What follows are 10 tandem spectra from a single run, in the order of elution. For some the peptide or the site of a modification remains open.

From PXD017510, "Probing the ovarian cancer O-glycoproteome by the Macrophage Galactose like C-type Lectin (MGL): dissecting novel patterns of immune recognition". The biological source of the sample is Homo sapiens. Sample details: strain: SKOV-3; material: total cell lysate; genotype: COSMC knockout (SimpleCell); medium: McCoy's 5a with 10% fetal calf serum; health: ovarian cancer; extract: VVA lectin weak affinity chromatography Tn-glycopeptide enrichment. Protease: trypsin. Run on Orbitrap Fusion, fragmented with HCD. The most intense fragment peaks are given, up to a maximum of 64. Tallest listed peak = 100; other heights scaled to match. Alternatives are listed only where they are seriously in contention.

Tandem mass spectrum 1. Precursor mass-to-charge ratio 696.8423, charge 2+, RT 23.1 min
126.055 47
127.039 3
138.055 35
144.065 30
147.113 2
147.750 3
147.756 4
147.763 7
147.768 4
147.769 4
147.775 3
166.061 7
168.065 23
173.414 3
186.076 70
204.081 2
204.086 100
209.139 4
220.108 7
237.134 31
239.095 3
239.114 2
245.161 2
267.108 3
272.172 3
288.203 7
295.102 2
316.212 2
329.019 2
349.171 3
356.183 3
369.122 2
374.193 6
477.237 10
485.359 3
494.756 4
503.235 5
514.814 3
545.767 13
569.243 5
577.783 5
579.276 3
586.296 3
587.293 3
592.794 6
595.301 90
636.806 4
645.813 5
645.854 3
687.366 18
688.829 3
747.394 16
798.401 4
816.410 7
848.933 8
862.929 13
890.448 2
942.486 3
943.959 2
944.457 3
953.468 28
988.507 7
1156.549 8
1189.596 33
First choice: VHHEPQLS[+203.0794]DK, 90%
Modified residues: O-linked sugar of composition HexNAc1 on S8 | Calculated monoisotopic mass: 1391.6681 Da | Neutral mass: 1391.670 Da
Labelled peaks: 138.055 is HexNAc fragment; 144.065 is HexNAc fragment; 147.113 is y1; 168.065 is HexNAc-2H2O; 186.076 is HexNAc-H2O; 204.086 is HexNAc; 209.139 is a2; 237.134 is b2; 239.114 is HE-CO internal; 267.108 is HE internal; 349.171 is y3; 356.183 is b3-H2O; 374.193 is b3; 477.237 is y8²⁺; 503.235 is b4; 545.767 is y9²⁺; 595.301 is Y0²⁺; 687.366 is y6; 798.401 is y7-H2O; 816.410 is y7; 953.468 is y8; 1189.596 is Y0

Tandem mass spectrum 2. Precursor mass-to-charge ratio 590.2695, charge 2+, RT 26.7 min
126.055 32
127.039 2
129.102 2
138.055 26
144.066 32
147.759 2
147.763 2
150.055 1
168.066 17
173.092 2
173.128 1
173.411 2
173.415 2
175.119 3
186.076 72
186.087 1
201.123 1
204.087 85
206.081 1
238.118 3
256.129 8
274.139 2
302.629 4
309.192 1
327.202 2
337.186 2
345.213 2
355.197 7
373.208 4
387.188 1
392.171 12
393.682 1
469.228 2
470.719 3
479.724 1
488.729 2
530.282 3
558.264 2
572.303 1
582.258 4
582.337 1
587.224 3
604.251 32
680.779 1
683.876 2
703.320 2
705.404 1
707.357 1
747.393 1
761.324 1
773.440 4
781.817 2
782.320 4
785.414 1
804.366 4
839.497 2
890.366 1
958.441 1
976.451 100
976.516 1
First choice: ATTVPDGC[+57.0215]R and O-linked sugar of composition HexNAc1 (+203.079 Da), position not fixed by the fragments, 90%
Neutral mass: 1178.524 Da
Labelled peaks: 138.055 is HexNAc fragment; 144.066 is HexNAc fragment; 168.066 is HexNAc-2H2O; 173.092 is b2; 173.128 is TV-CO internal; 175.119 is y1; 186.076 is HexNAc-H2O; 201.123 is TV internal; 204.087 is HexNAc; 256.129 is b3-H2O; 274.139 is b3; 302.629 is y5²⁺; 345.213 is a4; 355.197 is b4-H2O; 373.208 is b4; 392.171 is y3; 393.682 is y7-H2O²⁺; 488.729 is Y0²⁺; 587.224 is y5-NH3; 604.251 is y5; 703.320 is y6; 804.366 is y7; 976.451 is Y0

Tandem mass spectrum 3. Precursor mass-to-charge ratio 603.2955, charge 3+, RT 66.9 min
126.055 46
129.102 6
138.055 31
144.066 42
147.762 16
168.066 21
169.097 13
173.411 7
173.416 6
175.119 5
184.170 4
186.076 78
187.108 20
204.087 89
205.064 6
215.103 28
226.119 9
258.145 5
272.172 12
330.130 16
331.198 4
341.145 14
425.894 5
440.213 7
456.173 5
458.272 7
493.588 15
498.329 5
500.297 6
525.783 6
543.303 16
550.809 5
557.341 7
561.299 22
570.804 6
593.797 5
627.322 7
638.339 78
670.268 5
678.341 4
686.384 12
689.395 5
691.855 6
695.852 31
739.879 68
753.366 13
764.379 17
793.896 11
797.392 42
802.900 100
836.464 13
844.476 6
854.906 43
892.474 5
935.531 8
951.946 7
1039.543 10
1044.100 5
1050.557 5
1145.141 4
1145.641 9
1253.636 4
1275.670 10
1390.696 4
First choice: VDDPQDVFKPTTSR and O-linked sugar of composition HexNAc1 (+203.079 Da), position not fixed by the fragments, 90%
Neutral mass: 1806.865 Da
Labelled peaks: 138.055 is HexNAc fragment; 144.066 is HexNAc fragment; 168.066 is HexNAc-2H2O; 175.119 is y1; 186.076 is HexNAc-H2O; 187.108 is a2; 204.087 is HexNAc; 215.103 is b2; 226.119 is PQ internal; 330.130 is b3; 341.145 is DPQ internal; 425.894 is y11³⁺; 440.213 is PQDV internal; 456.173 is DDPQ internal; 525.783 is y9²⁺; 561.299 is y5; 638.339 is y11²⁺; 670.268 is b6; 689.395 is y6; 695.852 is y12²⁺; 753.366 is y13²⁺; 802.900 is Y0²⁺; 836.464 is y7; 935.531 is y8; 1050.557 is y9; 1275.670 is y11; 1390.696 is y12

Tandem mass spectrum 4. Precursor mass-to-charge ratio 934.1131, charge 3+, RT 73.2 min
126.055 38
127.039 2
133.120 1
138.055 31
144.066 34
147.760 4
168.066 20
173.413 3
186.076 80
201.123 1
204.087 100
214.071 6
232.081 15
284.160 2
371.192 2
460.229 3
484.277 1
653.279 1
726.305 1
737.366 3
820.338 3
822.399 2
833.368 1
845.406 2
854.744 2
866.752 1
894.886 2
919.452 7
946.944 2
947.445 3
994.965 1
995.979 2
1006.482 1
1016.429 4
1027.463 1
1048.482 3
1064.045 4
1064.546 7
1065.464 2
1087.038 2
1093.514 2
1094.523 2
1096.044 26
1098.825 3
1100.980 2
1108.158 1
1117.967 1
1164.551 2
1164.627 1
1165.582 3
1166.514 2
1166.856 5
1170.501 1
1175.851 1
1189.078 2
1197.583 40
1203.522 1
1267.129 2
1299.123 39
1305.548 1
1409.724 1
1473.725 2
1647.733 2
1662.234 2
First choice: unassigned
Neutral mass: 2799.317 Da

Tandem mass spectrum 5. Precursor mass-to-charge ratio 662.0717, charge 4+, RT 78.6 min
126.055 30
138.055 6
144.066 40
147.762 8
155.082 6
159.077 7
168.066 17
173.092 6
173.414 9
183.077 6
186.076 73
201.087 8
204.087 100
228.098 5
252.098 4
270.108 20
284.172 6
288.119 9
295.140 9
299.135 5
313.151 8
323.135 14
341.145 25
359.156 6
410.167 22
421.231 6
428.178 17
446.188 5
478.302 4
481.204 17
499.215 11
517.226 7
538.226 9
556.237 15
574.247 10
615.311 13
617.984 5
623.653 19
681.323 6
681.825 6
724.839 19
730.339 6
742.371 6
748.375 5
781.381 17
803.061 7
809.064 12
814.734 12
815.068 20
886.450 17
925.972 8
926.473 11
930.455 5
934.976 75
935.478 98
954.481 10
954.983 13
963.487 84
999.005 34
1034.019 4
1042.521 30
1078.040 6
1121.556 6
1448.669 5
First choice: EASASAGPPILSGTC[+57.0215]LTVDGHHHK + O-linked sugar of composition HexNAc1 (+203.079 Da) (site open), 90%
Neutral mass: 2644.258 Da
Labelled peaks: 138.055 is HexNAc fragment; 144.066 is HexNAc fragment; 155.082 is GP internal; 159.077 is AS internal; 168.066 is HexNAc-2H2O; 173.092 is a2; 183.077 is b2-H2O; 186.076 is HexNAc-H2O; 201.087 is b2; 204.087 is HexNAc; 270.108 is b3-H2O; 284.172 is y2; 288.119 is b3; 313.151 is SAGP internal; 341.145 is b4-H2O; 359.156 is b4; 421.231 is y3; 428.178 is b5-H2O; 446.188 is b5; 499.215 is b6-H2O; 517.226 is b6; 556.237 is b7-H2O; 574.247 is b7; 615.311 is y5; 623.653 is y17³⁺; 681.323 is y12²⁺; 681.825 is y12²⁺ isotope; 724.839 is y13²⁺; 730.339 is y6; 781.381 is y14²⁺; 814.734 is Y0³⁺; 815.068 is Y0³⁺ isotope; 886.450 is y16²⁺; 925.972 is y17-H2O²⁺; 926.473 is y17-H2O²⁺ isotope; 930.455 is y8; 934.976 is y17²⁺; 935.478 is y17²⁺ isotope; 954.481 is y18-H2O²⁺; 954.983 is y18-H2O²⁺ isotope; 963.487 is y18²⁺; 999.005 is y19²⁺; 1042.521 is y20²⁺; 1078.040 is y21²⁺; 1121.556 is y22²⁺; 1448.669 is y13

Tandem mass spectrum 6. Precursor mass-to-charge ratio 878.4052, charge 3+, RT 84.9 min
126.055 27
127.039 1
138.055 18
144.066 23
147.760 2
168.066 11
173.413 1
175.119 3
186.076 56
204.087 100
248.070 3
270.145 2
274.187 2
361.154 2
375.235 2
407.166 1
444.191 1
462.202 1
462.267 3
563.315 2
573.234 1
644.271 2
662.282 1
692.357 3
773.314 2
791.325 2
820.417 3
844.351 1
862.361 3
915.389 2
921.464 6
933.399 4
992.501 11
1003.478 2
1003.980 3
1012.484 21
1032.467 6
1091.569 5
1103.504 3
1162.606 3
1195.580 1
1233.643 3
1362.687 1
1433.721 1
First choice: SC[+57.0215]LTEAEAAVATQETSTVR and O-linked sugar of composition HexNAc3 (+609.238 Da), position not fixed by the fragments, 90%
Neutral mass: 2632.194 Da
Labelled peaks: 138.055 is HexNAc fragment; 144.066 is HexNAc fragment; 168.066 is HexNAc-2H2O; 175.119 is y1; 186.076 is HexNAc-H2O; 204.087 is HexNAc; 248.070 is b2; 274.187 is y2; 361.154 is b3; 375.235 is y3; 444.191 is b4-H2O; 462.202 is b4; 462.267 is y4; 563.315 is y5; 573.234 is b5-H2O; 644.271 is b6-H2O; 662.282 is b6; 692.357 is y6; 773.314 is b7-H2O; 791.325 is b7; 820.417 is y7; 844.351 is b8-H2O; 862.361 is b8; 915.389 is b9-H2O; 921.464 is y8; 933.399 is b9; 992.501 is y9; 1012.484 is Y0²⁺; 1032.467 is b10; 1091.569 is y10; 1103.504 is b11; 1162.606 is y11; 1233.643 is y12; 1362.687 is y13; 1433.721 is y14

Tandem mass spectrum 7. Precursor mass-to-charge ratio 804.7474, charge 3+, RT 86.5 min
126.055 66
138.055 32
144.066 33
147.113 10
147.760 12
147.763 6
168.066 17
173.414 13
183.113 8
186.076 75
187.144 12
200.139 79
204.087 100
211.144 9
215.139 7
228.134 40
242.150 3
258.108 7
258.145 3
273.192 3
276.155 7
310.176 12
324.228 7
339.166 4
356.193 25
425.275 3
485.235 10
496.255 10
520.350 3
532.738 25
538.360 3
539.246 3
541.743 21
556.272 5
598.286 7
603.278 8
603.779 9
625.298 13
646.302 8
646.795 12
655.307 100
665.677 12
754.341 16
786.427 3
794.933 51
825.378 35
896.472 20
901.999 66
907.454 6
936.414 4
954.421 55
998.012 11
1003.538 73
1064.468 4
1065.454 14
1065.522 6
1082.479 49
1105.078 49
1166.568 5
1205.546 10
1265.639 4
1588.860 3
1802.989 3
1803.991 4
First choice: TIPLIVTGTPSKGFDEK with O-linked sugar of composition HexNAc3 (+609.238 Da) (unlocalised), 90%
Neutral mass: 2411.220 Da
Labelled peaks: 138.055 is HexNAc fragment; 144.066 is HexNAc fragment; 147.113 is y1; 168.066 is HexNAc-2H2O; 186.076 is HexNAc-H2O; 187.144 is a2; 204.087 is HexNAc; 215.139 is b2; 258.145 is y2-H2O; 276.155 is y2; 324.228 is IPL internal; 425.275 is b4; 520.350 is b5-H2O; 538.360 is b5; 786.427 is y15-NH3²⁺; 794.933 is y15²⁺; 901.999 is Y0²⁺; 907.454 is y8; 1003.538 is Y1²⁺; 1065.522 is y10; 1166.568 is y11; 1265.639 is y12; 1588.860 is y15; 1802.989 is Y0; 1803.991 is Y0 isotope

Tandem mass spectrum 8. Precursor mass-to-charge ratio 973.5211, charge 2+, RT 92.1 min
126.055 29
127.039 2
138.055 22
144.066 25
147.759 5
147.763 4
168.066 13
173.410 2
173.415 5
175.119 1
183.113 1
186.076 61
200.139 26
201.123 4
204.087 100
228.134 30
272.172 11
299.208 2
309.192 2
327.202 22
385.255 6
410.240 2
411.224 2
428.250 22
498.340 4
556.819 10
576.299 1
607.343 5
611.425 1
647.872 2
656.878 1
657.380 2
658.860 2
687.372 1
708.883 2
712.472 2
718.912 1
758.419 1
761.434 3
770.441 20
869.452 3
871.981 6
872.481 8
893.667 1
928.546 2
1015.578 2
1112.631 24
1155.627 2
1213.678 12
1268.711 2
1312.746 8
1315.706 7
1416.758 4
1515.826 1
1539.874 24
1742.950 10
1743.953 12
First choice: NIVTPSSETILLPR, carrying O-linked sugar of composition HexNAc2 (+406.159 Da) at an undetermined site, 90%
Neutral mass: 1945.028 Da
Labelled peaks: 138.055 is HexNAc fragment; 144.066 is HexNAc fragment; 168.066 is HexNAc-2H2O; 175.119 is y1; 183.113 is VT-H2O internal; 186.076 is HexNAc-H2O; 200.139 is a2; 201.123 is VT internal; 204.087 is HexNAc; 228.134 is b2; 272.172 is y2; 299.208 is a3; 309.192 is b3-H2O; 327.202 is b3; 385.255 is y3; 410.240 is b4-H2O; 411.224 is b4-NH3; 428.250 is b4; 498.340 is y4; 556.819 is y10²⁺; 607.343 is y11²⁺; 611.425 is y5; 647.872 is y12-H2O²⁺; 656.878 is y12²⁺; 657.380 is y12²⁺ isotope; 712.472 is y6; 770.441 is Y0²⁺; 871.981 is Y1²⁺; 872.481 is Y1²⁺ isotope; 928.546 is y8; 1015.578 is y9; 1112.631 is y10; 1155.627 is b11; 1213.678 is y11; 1268.711 is b12; 1312.746 is y12; 1539.874 is Y0; 1742.950 is Y1; 1743.953 is Y1 isotope

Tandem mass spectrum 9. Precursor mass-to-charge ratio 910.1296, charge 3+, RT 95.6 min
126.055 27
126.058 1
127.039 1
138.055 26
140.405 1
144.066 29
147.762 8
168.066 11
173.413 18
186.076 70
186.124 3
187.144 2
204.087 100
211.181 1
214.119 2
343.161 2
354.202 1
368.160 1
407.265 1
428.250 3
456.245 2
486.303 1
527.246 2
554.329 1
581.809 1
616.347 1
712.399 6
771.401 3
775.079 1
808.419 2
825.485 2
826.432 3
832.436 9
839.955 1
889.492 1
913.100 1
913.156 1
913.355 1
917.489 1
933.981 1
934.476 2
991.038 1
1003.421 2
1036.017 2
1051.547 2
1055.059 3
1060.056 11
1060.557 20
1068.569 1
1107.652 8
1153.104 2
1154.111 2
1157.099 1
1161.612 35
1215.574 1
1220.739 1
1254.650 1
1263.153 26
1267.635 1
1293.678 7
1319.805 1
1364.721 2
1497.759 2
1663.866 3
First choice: NVETTVDEDVLPGKLPETPLR and O-linked sugar of composition HexNAc2 (+406.159 Da), position not fixed by the fragments, 90%
Neutral mass: 2727.367 Da
Labelled peaks: 138.055 is HexNAc fragment; 144.066 is HexNAc fragment; 168.066 is HexNAc-2H2O; 186.076 is HexNAc-H2O; 186.124 is a2; 204.087 is HexNAc; 214.119 is b2; 343.161 is b3; 486.303 is y4; 527.246 is b5-H2O; 554.329 is y10²⁺; 712.399 is y6; 825.485 is y7; 839.955 is y15²⁺; 889.492 is y16²⁺; 1003.421 is b9; 1055.059 is y19²⁺; 1107.652 is y10; 1161.612 is Y0²⁺; 1215.574 is b11; 1220.739 is y11; 1263.153 is Y1²⁺; 1319.805 is y12

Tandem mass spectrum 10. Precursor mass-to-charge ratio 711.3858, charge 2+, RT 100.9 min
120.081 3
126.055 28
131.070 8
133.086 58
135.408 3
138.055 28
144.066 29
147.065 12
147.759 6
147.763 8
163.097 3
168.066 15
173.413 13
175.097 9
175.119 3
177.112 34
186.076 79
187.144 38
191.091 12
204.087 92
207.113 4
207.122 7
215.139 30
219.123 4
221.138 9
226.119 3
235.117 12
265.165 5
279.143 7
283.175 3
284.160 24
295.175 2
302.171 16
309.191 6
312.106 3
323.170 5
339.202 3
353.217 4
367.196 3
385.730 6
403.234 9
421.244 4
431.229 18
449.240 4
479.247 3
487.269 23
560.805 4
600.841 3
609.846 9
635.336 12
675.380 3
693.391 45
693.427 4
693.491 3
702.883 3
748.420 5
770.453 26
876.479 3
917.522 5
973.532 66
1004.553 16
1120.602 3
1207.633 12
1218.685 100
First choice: TLSFPQLGVTR and O-linked sugar of composition HexNAc1 (+203.079 Da), position not fixed by the fragments, 90%
Neutral mass: 1420.757 Da
Labelled peaks: 120.081 is imm(F); 138.055 is HexNAc fragment; 144.066 is HexNAc fragment; 168.066 is HexNAc-2H2O; 175.119 is y1; 186.076 is HexNAc-H2O; 187.144 is a2; 204.087 is HexNAc; 215.139 is b2; 226.119 is PQ internal; 284.160 is b3-H2O; 302.171 is b3; 339.202 is PQL internal; 385.730 is y7²⁺; 421.244 is a4; 431.229 is b4-H2O; 449.240 is b4; 609.846 is Y0²⁺; 770.453 is y7; 917.522 is y8; 1004.553 is y9; 1218.685 is Y0